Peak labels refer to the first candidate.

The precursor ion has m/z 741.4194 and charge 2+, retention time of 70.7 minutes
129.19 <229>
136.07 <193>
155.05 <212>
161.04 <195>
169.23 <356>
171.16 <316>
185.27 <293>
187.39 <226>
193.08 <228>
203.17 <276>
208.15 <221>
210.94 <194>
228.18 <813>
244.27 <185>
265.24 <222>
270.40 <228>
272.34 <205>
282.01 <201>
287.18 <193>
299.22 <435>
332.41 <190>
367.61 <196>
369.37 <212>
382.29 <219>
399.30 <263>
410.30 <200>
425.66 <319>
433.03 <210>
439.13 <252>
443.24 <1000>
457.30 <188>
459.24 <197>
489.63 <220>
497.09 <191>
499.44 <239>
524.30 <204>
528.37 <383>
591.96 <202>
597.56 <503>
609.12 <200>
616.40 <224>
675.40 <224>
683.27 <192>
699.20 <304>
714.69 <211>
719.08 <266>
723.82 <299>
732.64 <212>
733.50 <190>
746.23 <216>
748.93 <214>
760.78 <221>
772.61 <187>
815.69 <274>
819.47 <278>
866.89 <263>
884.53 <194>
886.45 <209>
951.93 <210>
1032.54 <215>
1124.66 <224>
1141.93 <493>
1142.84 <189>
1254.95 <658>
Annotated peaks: 443.24: y4, 228.18: b2, 1254.95: y12, 1141.93: y11, 129.19: y1-H2O, 1124.66: y11-NH3, 732.64: p-H2O++, 1142.84: y11 isotope
Putative peptide: VQLGGQELTLPQAK - 60%
Measured neutral mass: 1480.824 Da

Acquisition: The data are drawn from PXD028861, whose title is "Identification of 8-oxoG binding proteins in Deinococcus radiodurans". Species: Deinococcus radiodurans R1 = ATCC 13939 = DSM 20539. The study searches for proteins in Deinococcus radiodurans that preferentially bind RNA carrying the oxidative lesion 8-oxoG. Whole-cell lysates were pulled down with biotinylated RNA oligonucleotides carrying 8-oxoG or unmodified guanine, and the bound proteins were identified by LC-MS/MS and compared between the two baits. Experimental condition: strain: R1 (ATCC 13939); material: whole-cell lysate; genotype: wild type; treatment: 8-oxoG-modified RNA bait; medium: TGY; time: harvested at OD600 0.8; extract: RNA affinity pull-down eluate. Proteins were proteolysed with trypsin. Precursor fragmentation: HCD. Low-resolution MS/MS; allow 0.5 m/z on fragment masses.